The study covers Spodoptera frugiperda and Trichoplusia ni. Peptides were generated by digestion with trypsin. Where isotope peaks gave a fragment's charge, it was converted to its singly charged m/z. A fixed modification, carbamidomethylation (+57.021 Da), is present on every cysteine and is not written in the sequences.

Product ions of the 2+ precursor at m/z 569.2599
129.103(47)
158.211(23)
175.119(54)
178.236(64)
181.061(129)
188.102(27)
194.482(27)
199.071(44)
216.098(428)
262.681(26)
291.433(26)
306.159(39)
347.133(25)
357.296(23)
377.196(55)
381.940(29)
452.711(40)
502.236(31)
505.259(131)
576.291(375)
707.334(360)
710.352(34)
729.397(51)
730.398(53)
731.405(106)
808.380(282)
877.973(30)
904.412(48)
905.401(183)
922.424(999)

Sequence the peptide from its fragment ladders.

Precursor m/z = 569.2599, charge = 2+, neutral mass = 1136.505 Da.

Beginning at water plus a proton (19.018), read the y ions from the C-terminus:
y1 175.119: +156.101 = R
y2 306.159: +131.040 = M
y3 377.196: +71.037 = A
y4 505.259: +128.063 = Q
y5 576.291: +71.032 = A
y6 707.334: +131.043 = M
y7 808.380: +101.046 = T
y8 922.424: +114.044 = N
Intact peptide (MH+) less the final y ion: 215.09 = a gap (could be N + T, or Q + S, in either order)

Putting the steps together: [gap 215.09]NTMAQAMR. This is not a full sequence.

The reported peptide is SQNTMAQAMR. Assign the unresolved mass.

215.09 Da is SQ, whose residues add up to 215.091.
Peptide mass: 1136.507 Da (calculated).

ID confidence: almost certain
Fragment matches: 175.119 -> y1, 188.102 -> a2, 199.071 -> b2-17, 216.098 -> b2, 306.159 -> y2, 377.196 -> y3, 452.711 -> y8-18^2+, 505.259 -> y4, 576.291 -> y5, 707.334 -> y6, 808.380 -> y7, 904.412 -> y8-18, 905.401 -> y8-17, 922.424 -> y8